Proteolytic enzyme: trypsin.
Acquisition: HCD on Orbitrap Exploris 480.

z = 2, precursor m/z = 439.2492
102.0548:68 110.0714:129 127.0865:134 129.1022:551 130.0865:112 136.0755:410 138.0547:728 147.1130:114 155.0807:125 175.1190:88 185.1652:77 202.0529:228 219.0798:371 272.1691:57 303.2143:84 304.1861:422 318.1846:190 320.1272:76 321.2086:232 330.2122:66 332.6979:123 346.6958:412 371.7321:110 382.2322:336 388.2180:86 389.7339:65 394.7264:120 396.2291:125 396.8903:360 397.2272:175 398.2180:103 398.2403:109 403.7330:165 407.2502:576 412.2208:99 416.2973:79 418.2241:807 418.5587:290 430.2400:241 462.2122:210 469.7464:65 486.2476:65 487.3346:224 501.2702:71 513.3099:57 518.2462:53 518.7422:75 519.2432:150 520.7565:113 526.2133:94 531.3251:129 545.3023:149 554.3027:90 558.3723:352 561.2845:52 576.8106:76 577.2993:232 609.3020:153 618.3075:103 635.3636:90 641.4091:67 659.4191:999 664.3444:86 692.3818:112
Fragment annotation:
- 147.1130: y1
- 303.2143: y2
- 416.2973: y3
- 487.3346: y4
- 558.3723: y5
- 659.4191: y6
- 330.2122: y6 2+
- 403.7330: y7 2+
- 219.0798: b2
- 320.1272: b3
- 129.1022: y1-H2O
- 130.0865: y1-NH3
- 641.4091: y6-H2O
- 321.2086: y6-H2O 2+
- 371.7321: y7-CH4SO 2+
- 394.7264: y7-H2O 2+
- 155.0807: b2-CH4SO
- 407.2502: parent-CH4SO 2+
- 430.2400: parent-H2O 2+
Putative IDs:
  AM(ox)TAAIRK: 0.99
Modified residues: oxidation on M2 | Calculated mass: 876.4851 Da | Share of listed intensity explained: 37% | Bonds covered: 7 of 7 | Order not fixed by the main ion series: none